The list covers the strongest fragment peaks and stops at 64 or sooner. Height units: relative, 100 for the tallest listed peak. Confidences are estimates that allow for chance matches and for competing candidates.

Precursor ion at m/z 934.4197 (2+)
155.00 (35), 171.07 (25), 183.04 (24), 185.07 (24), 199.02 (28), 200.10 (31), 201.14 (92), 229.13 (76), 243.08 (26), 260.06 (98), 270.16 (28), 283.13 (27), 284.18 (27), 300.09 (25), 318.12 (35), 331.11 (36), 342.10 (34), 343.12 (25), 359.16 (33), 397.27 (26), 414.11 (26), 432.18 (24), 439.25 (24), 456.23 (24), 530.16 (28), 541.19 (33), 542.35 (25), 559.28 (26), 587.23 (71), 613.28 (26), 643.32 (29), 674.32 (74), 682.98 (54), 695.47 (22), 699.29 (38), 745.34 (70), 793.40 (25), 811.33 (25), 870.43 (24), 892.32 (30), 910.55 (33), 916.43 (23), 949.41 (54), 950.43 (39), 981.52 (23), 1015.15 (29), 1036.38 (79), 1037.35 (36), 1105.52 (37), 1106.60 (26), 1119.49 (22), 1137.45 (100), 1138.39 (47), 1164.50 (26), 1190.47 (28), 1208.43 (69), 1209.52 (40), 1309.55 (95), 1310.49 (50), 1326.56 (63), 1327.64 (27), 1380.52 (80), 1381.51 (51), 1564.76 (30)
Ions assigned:
y1 +K(+8.01): 155.00
y2 +D: 270.16
y4 +ME: 530.16
y5 +G: 587.23
y6 +S: 674.32
y7 +A: 745.34
y8 +F: 892.32
y9 +G: 949.41
y10 +S: 1036.38
y11 +T: 1137.45
y12 +A: 1208.43
y13 +T: 1309.55
y14 +A: 1380.52
b2 +EV: 229.13
b5 +MQA: 559.28
y11-H2O: 1119.49
y12-H2O: 1190.47
y16-H2O^2+: 811.33
b3-H2O: 342.10
b5-H2O: 541.19
b6-NH3: 643.32
a2: 201.14
y9 isotope: 950.43
y10 isotope: 1037.35
y11 isotope: 1138.39
y12 isotope: 1209.52
y13 isotope: 1310.49
y14 isotope: 1381.51
Best candidate: EVMQATATSGFASGMEDK(+8.01) (very strong, 99%)
Elemental formula: C70[13C]6H122N18[15N]2O30S2 | Monoisotopic mass: 1866.8219 Da | Precursor error: +1.6 ppm | Share of listed intensity explained: 56% | Backbone bonds with an ion: 14 of 17 | Taxon: Homo sapiens | Order taken from the database: E1-V2, M3-Q4, M15-E16

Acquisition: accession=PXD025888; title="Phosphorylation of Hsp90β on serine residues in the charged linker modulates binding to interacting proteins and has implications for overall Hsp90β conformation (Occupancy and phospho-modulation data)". The biological material was derived from Homo sapiens. Instrument used: Orbitrap Fusion. Fragment m/z values are accurate only to about 0.5.